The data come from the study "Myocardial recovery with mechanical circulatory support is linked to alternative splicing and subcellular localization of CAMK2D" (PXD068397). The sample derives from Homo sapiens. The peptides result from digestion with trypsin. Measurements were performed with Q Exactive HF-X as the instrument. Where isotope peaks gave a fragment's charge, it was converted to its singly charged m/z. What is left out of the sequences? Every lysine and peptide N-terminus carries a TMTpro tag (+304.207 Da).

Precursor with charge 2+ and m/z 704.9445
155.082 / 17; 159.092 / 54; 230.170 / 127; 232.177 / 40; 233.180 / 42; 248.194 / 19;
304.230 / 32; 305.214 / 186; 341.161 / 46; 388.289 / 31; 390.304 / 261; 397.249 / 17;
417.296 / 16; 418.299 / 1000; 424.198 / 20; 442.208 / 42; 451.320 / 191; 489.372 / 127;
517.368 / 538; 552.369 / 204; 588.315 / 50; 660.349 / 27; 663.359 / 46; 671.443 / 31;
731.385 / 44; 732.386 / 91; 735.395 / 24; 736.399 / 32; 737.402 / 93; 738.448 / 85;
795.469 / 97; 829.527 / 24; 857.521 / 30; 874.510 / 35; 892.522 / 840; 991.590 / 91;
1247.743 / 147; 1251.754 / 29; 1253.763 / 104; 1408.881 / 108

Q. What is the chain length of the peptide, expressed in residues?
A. 7 amino acid residues.

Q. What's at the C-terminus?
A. That is lysine (K).

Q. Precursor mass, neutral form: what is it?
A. Result 1407.874 Da; calc: (m/z − 1.00728) × 2.

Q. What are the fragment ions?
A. 451.320 -> y1, 552.369 -> y2, 738.448 -> y3, 795.469 -> y4, 892.522 -> y5, 991.590 -> y6, 418.299 -> b1, 517.368 -> b2, 671.443 -> b4, 857.521 -> b5, 874.510 -> y5-H2O, 390.304 -> a1, 489.372 -> a2, 829.527 -> a5, 1408.881 -> prec, 155.082 -> PG internal, 341.161 -> PGW internal, 442.208 -> PGWT internal, 159.092 -> imm(W), 305.214 -> tag ion

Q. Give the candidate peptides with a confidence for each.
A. LVPGWTK, probability 99%

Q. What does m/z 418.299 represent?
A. The peak at m/z 418.299 is b1: the first residue (L), charge 1+.

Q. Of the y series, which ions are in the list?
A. y1, y2, y3, y4, y5 and y6.

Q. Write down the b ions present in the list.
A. b1, b2, b4 and b5.